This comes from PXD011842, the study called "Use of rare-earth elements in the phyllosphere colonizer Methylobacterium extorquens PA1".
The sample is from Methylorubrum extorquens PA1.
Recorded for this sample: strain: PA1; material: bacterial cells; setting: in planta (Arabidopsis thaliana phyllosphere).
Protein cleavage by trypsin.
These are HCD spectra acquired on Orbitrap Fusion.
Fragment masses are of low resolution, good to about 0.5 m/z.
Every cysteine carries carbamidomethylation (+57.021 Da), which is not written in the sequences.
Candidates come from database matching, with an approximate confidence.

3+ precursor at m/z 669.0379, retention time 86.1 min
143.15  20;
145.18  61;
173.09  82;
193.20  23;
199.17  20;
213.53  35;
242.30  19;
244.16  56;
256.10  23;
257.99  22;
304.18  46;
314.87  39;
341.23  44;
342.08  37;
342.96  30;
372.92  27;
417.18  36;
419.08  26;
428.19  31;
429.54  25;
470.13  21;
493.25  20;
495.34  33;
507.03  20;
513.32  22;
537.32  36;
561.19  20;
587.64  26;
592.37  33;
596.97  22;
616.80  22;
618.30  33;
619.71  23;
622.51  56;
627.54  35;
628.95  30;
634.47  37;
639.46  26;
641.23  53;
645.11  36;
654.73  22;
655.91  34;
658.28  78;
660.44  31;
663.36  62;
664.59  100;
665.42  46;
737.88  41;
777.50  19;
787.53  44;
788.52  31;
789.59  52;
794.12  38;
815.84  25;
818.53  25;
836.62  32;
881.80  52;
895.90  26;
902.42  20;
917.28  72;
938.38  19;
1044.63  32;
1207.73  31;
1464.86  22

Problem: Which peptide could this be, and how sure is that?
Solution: TAAALIKEYGSLEQLLER
Estimated confidence: 0.99
Alternative assignments: none in contention

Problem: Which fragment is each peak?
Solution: 145.18 (a2) | 173.09 (b2) | 244.16 (b3) | 304.18 (y2) | 417.18 (y3) | 428.19 (b5) | 513.32 (y4-NH3 or a6) | 658.28 (y5) | 663.36 (p-H2O+++) | 787.53 (y6) | 789.59 (y13++) | 881.80 (y15++) | 917.28 (y16++) | 1044.63 (y9) | 1207.73 (y10) | 1464.86 (y12)

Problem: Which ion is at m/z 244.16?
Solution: What appears at m/z 244.16 is b3, namely the first 3 residues (TAA), charge 1+.